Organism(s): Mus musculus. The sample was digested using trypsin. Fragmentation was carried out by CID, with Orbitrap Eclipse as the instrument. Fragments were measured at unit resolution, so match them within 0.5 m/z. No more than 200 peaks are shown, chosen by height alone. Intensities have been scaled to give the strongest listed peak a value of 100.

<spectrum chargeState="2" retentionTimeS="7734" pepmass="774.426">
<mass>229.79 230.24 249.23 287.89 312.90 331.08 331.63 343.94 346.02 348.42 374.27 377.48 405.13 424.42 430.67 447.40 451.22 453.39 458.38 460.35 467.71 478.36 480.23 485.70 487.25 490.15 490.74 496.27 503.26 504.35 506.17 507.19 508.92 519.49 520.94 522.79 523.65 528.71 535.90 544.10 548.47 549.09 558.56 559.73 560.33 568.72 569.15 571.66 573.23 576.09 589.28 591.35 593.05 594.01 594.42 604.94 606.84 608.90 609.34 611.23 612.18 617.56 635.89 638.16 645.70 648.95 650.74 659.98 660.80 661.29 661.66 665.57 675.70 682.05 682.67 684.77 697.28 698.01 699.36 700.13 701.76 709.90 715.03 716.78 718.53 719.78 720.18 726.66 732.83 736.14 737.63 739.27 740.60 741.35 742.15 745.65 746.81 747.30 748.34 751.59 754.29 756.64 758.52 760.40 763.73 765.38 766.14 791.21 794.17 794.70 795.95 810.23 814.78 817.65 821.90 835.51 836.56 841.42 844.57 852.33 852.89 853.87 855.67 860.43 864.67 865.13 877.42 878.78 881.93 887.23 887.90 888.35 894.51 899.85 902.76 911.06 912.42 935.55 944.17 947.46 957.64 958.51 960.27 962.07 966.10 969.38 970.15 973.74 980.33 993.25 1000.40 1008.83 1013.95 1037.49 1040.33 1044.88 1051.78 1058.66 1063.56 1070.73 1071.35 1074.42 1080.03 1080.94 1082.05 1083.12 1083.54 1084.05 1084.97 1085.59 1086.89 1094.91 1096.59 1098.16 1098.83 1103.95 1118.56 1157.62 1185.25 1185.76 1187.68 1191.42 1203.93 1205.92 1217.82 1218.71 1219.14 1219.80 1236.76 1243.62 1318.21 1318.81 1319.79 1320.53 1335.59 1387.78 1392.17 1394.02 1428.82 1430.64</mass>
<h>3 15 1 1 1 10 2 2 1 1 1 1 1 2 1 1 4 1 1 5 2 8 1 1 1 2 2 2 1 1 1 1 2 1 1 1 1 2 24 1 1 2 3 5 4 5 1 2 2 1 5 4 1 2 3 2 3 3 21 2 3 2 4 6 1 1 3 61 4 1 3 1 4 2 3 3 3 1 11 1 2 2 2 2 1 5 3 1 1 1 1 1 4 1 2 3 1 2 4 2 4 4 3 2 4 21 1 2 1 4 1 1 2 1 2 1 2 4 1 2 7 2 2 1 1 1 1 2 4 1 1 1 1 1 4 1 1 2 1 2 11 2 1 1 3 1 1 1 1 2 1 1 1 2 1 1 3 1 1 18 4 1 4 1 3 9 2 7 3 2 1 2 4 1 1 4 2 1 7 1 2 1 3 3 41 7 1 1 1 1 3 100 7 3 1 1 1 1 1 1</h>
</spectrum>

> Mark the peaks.
230.24 (y2+), 331.08 (y3+), 478.36 (y4+), 591.35 (y5+), 794.70 (b5+), 957.64 (b6+), 1070.73 (b7+), 1217.82 (b8+), 1318.81 (b9+), 460.35 (y4-H2O+), 836.56 (y7-NH3+), 765.38 (precursor-H2O++), 958.51 (b6+ isotope), 1218.71 (b8+ isotope), 1319.79 (b9+ isotope)

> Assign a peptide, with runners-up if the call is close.
(tmtpro)-GVAYVYLFTPN, probability 99%

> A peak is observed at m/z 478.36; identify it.
mz=478.36; ion=y4+; description=the last 4 residues (FTPN), charge 1+

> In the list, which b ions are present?
b5, b6, b7, b8 and b9.